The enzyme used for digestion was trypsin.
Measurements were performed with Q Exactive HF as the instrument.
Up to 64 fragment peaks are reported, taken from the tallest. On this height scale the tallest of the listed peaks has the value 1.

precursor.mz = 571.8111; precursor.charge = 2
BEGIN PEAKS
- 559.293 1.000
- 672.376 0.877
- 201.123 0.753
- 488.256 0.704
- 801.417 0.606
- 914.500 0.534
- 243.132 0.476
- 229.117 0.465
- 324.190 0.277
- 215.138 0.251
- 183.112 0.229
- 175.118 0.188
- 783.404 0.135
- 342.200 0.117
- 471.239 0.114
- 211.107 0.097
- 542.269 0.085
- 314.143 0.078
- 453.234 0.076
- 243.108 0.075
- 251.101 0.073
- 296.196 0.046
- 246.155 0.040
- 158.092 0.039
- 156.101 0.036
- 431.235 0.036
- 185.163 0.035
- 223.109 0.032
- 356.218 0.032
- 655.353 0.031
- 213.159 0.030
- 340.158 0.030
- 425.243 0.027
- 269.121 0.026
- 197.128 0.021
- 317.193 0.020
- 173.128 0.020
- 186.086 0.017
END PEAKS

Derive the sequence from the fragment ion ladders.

The neutral mass of the precursor (m/z 571.8111, 2+) is 1141.608 Da.

Here is the y series, read from the C-terminus and starting from water plus a proton (19.018):
y1 175.118: +156.100 = R
y2 246.155: +71.037 = A
y3 317.193: +71.038 = A
y4 431.235: +114.042 = N
y5 488.256: +57.021 = G
y6 559.293: +71.037 = A
y7 672.376: +113.083 = L/I
y8 801.417: +129.041 = E
y9 914.500: +113.083 = L/I
From the last y ion to the intact peptide (MH+): 228.11 = possibly D + L/I, or E + V (order not shown)

b ions in order from the N-terminus, measured from a proton (1.007):
b2 229.117: +228.110 = possibly D + L/I, or E + V, or M + P (order not shown)
b3 342.200: +113.083 = L/I
b4 471.239: +129.039 = E

Partial sequence: {228.110}LELAGNAAR. Read L as L or I.

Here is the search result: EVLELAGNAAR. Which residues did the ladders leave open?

228.110 Da is EV, whose residues add up to 228.111.
Calculated mass 1141.609 Da; observed 1141.608 Da.

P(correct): 0.99
Identified fragments:
mz,ion
175.118,y1
246.155,y2
317.193,y3
431.235,y4
488.256,y5
559.293,y6
672.376,y7
801.417,y8
914.500,y9
229.117,b2
342.200,b3
471.239,b4
158.092,y1-NH3
542.269,y6-NH3
783.404,y8-H2O
211.107,b2-H2O
324.190,b3-H2O
453.234,b4-H2O
201.123,a2
185.163,internal VL-CO
186.086,internal NA
213.159,internal VL
215.138,internal LE-CO
243.108,internal AGN
243.132,internal LE
314.143,internal AGNA
356.218,internal LEL